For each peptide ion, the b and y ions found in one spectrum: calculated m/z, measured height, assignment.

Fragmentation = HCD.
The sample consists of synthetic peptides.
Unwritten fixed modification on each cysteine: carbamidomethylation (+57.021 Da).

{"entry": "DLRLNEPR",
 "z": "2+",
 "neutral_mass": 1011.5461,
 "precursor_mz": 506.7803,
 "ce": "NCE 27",
 "mz_values": [175.119, 229.118, 272.172, 371.198, 385.219, 392.725, 401.214, 419.725, 449.267, 515.257, 612.346, 628.341, 741.389, 838.442],
 "intensity_values": [3.4, 1.4, 87.1, 0.2, 2.1, 2.0, 0.6, 0.2, 100.0, 2.6, 3.1, 5.0, 64.4, 1.5],
 "ann": ["y1", "b2", "y2", "b6++", "b3", "y6++", "y3", "b7++", "y7++", "y4", "b5", "y5", "b6", "b7"]}

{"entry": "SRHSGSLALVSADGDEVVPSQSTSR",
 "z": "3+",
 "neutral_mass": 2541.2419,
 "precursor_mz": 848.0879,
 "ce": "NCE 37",
 "mz_values": [175.119, 244.140, 262.151, 263.130, 306.646, 363.188, 381.199, 381.691, 398.707, 431.225, 450.231, 455.249, 468.231, 504.783, 525.253, 548.299, 578.289, 583.817, 612.285, 641.331, 665.321, 669.842, 725.369, 727.355, 762.374, 791.876, 796.406, 841.411, 861.442, 909.490, 960.511, 1008.559, 1089.553, 1095.591, 1166.628, 1204.580, 1261.602, 1281.655, 1338.676, 1376.629, 1447.666, 1453.703, 1534.698, 1582.746, 1633.766, 1681.814],
 "intensity_values": [5.2, 3.2, 2.6, 0.4, 3.2, 17.8, 2.5, 11.0, 46.4, 1.0, 6.9, 25.4, 1.8, 8.1, 1.5, 4.4, 4.8, 1.3, 5.0, 3.6, 12.3, 1.0, 8.8, 8.2, 100.0, 7.3, 32.8, 1.0, 31.9, 27.5, 13.3, 18.3, 8.0, 3.6, 2.5, 2.5, 7.6, 4.5, 1.0, 4.9, 2.1, 3.1, 4.0, 2.0, 0.6, 0.4],
 "ann": ["y1", "b2", "y2", "b5++", "b6++", "b7++", "b3", "y7++", "b8++", "y8++", "y4", "b9++", "b4", "b10++", "b5", "b11++", "y5", "b12++", "b6", "b13++", "y6", "b14++", "b7", "b15++", "y7", "b16++", "b8", "b17++", "y8", "b9", "y9", "b10", "y10", "b11", "b12", "y11", "y12", "b13", "b14", "y13", "y14", "b15", "y15", "b16", "y16", "b17"]}

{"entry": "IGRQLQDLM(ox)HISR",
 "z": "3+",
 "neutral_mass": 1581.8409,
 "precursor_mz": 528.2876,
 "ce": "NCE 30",
 "mz_values": [171.113, 175.119, 256.651, 262.151, 327.214, 330.168, 348.711, 375.235, 386.710, 406.225, 444.224, 455.272, 462.767, 508.253, 512.294, 536.284, 568.357, 604.814, 659.329, 661.356, 696.415, 735.386, 772.413, 811.442, 887.440, 924.526, 1071.562],
 "intensity_values": [1.1, 17.3, 39.0, 29.0, 5.4, 15.3, 8.3, 44.4, 27.6, 54.0, 6.2, 7.0, 12.0, 2.0, 99.6, 1.8, 16.0, 12.4, 34.2, 5.3, 12.4, 21.4, 8.5, 100.0, 8.9, 19.8, 11.9],
 "ann": ["b2", "y1", "y4++", "y2", "b3", "y5++", "b6++", "y3", "y6++", "b7++", "y7++", "b4", "b8++", "y8++", "y4", "b9++", "b5", "b10++", "y5", "b11++", "b6", "y12++", "y6", "b7", "y7", "b8", "b9"]}

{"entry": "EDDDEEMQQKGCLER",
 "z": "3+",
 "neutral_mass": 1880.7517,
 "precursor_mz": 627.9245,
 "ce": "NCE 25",
 "mz_values": [175.119, 245.077, 360.104, 381.700, 445.729, 509.759, 575.279, 577.276, 634.298, 639.800, 704.321, 761.835, 819.348, 876.862, 890.451],
 "intensity_values": [10.6, 14.6, 6.7, 23.6, 19.3, 33.4, 94.0, 9.2, 32.0, 100.0, 71.5, 44.8, 51.6, 17.9, 6.6],
 "ann": ["y1", "b2", "b3", "y6++", "y7++", "y8++", "y9++", "y4", "y5", "y10++", "y11++", "y12++", "y13++", "y14++", "y7"]}

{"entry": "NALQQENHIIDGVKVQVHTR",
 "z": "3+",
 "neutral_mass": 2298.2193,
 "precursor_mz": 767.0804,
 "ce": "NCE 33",
 "mz_values": [175.119, 186.087, 276.167, 299.171, 370.214, 413.226, 434.262, 512.294, 512.307, 569.820, 626.362, 640.353, 682.904, 739.421, 751.434, 808.455, 867.516, 872.976, 935.433, 937.006, 1001.035, 1023.606, 1057.577, 1138.633, 1251.717, 1276.628, 1364.801],
 "intensity_values": [28.5, 100.0, 14.9, 77.1, 4.9, 27.8, 20.9, 59.6, 59.6, 4.7, 5.8, 65.1, 5.6, 65.4, 21.0, 24.7, 46.9, 30.9, 6.5, 42.9, 46.9, 70.7, 27.2, 46.0, 59.6, 4.6, 17.0],
 "ann": ["y1", "b2", "y2", "b3", "y6++", "y3", "y7++", "y4", "y9++", "y10++", "y11++", "y5", "y12++", "y6", "y13++", "y14++", "y7", "y15++", "b8", "y16++", "y17++", "y9", "y18++", "y10", "y11", "b11", "y12"]}

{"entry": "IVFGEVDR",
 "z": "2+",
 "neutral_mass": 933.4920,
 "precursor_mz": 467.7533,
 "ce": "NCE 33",
 "mz_values": [175.119, 213.160, 290.146, 360.228, 361.677, 389.214, 417.250, 518.257, 575.278, 722.347, 821.415],
 "intensity_values": [16.1, 16.2, 1.9, 0.2, 1.8, 7.6, 0.1, 5.1, 31.5, 100.0, 13.5],
 "ann": ["y1", "b2", "y2", "b3", "y6++", "y3", "b4", "y4", "y5", "y6", "y7"]}

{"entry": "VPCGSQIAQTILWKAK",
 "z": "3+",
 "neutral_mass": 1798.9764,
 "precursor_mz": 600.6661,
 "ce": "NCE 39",
 "mz_values": [147.113, 197.128, 218.150, 346.245, 357.159, 414.181, 501.213, 532.324, 629.271, 645.408, 742.355, 758.492, 802.435, 813.392, 859.540, 941.451, 987.599, 1058.636],
 "intensity_values": [29.2, 12.9, 27.3, 56.3, 7.5, 4.8, 14.1, 63.0, 100.0, 66.3, 39.0, 23.8, 2.7, 19.0, 29.5, 4.0, 12.0, 15.1],
 "ann": ["y1", "b2", "y2", "y3", "b3", "b4", "b5", "y4", "b6", "y5", "b7", "y6", "y14++", "b8", "y7", "b9", "y8", "y9"]}

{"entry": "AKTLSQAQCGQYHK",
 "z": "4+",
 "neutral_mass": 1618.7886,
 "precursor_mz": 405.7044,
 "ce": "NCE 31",
 "mz_values": [147.113, 200.139, 284.172, 301.187, 316.661, 396.677, 414.271, 447.235, 460.706, 496.224, 501.303, 575.294, 629.362, 632.315, 792.346, 920.404],
 "intensity_values": [35.7, 42.5, 53.2, 22.4, 11.7, 41.4, 29.4, 38.1, 15.1, 53.6, 16.7, 8.9, 10.8, 68.7, 100.0, 8.1],
 "ann": ["y1", "b2", "y2", "b3", "y5++", "y6++", "b4", "y3", "y7++", "y8++", "b5", "y4", "b6", "y5", "y6", "y7"]}

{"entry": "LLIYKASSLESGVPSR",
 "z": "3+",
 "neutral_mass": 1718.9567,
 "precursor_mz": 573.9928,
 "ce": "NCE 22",
 "mz_values": [180.106, 227.175, 301.666, 340.259, 359.204, 366.188, 458.272, 495.305, 515.294, 559.826, 602.326, 603.342, 609.328, 631.853, 681.387, 690.859, 731.368, 747.402, 803.944, 876.519, 989.603, 1118.646, 1262.699],
 "intensity_values": [3.0, 34.1, 3.6, 4.9, 39.2, 2.1, 4.9, 1.6, 20.7, 10.3, 33.8, 8.6, 6.1, 4.7, 1.8, 27.2, 13.0, 100.0, 7.7, 5.0, 9.0, 4.6, 4.7],
 "ann": ["y3++", "b2", "y6++", "b3", "y3", "y7++", "y4", "b9++", "y5", "b10++", "y6", "b11++", "y12++", "b12++", "b13++", "y13++", "y7", "y14++", "y15++", "b8", "b9", "b10", "b12"]}

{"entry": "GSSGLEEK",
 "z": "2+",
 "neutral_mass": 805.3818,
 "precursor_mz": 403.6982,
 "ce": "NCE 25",
 "mz_values": [145.061, 147.113, 259.645, 276.155, 289.114, 331.671, 375.187, 405.198, 518.282, 575.304, 662.336],
 "intensity_values": [38.1, 39.1, 1.9, 17.3, 1.9, 25.0, 14.5, 17.9, 24.1, 51.1, 100.0],
 "ann": ["b2", "y1", "y4++", "y2", "b4", "y6++", "y7++", "y3", "y4", "y5", "y6"]}

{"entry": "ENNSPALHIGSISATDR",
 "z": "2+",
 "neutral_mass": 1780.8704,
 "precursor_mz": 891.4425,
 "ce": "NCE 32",
 "mz_values": [175.119, 244.093, 358.136, 391.194, 445.168, 462.231, 528.775, 549.263, 585.317, 662.347, 669.362, 712.878, 726.342, 749.379, 769.900, 806.400, 826.921, 863.401, 919.484, 976.485, 1056.543, 1169.627, 1240.664, 1337.717, 1424.749],
 "intensity_values": [29.5, 15.2, 9.4, 4.3, 10.4, 5.1, 17.9, 18.5, 4.4, 8.4, 40.1, 12.2, 7.4, 10.3, 6.8, 100.0, 6.4, 21.3, 73.7, 13.4, 96.3, 18.7, 9.7, 53.1, 3.9],
 "ann": ["y1", "b2", "b3", "y3", "b4", "y4", "y10++", "y5", "y11++", "y6", "y13++", "y14++", "b7", "y7", "y15++", "y8", "y16++", "b8", "y9", "b9", "y10", "y11", "y12", "y13", "y14"]}

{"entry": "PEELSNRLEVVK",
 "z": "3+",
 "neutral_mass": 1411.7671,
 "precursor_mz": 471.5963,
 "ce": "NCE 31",
 "mz_values": [147.113, 173.128, 227.103, 246.181, 345.250, 356.145, 413.706, 469.229, 470.248, 472.780, 529.322, 534.770, 584.304, 587.376, 593.843, 633.838, 658.364, 944.552, 1068.532, 1167.600],
 "intensity_values": [50.3, 4.6, 29.7, 20.5, 6.6, 11.5, 7.4, 3.2, 5.9, 12.3, 16.4, 60.5, 33.5, 2.9, 69.2, 3.9, 100.0, 2.3, 10.8, 8.6],
 "ann": ["y1", "y3++", "b2", "y2", "y3", "b3", "b7++", "b4", "b8++", "y8++", "y9++", "b9++", "b10++", "y5", "y10++", "b11++", "y11++", "y8", "b9", "b10"]}